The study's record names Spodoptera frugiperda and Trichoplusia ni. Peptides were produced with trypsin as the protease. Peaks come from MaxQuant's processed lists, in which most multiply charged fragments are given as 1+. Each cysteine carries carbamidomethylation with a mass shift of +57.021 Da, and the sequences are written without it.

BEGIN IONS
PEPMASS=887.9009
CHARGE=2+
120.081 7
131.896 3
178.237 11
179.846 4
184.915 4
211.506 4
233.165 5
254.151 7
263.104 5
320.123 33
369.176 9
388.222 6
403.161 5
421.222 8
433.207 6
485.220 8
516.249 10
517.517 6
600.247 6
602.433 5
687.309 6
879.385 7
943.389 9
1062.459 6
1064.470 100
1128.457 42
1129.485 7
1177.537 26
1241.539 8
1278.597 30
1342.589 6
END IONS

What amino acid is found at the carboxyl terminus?
Arginine, written R.

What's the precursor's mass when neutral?
With 1.00728 as the proton mass, (m/z − 1.00728) × 2 = 1773.787 Da.

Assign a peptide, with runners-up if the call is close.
{"FN[Deamidated]GLTIGQDEVDYM[Oxidation]R": "near certain"}

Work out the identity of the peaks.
{"1128.457": "y9", "320.123": "b3", "1278.597": "y11-CH4SO", "516.249": "b5-H2O", "943.389": "y7", "421.222": "y3-CH4SO", "485.220": "y3", "1241.539": "y10", "879.385": "parent-NH3++", "120.081": "immonium F", "1342.589": "y11", "600.247": "y4", "433.207": "b4", "263.104": "b2"}

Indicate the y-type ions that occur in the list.
y3, y4, y7, y9, y10 and y11.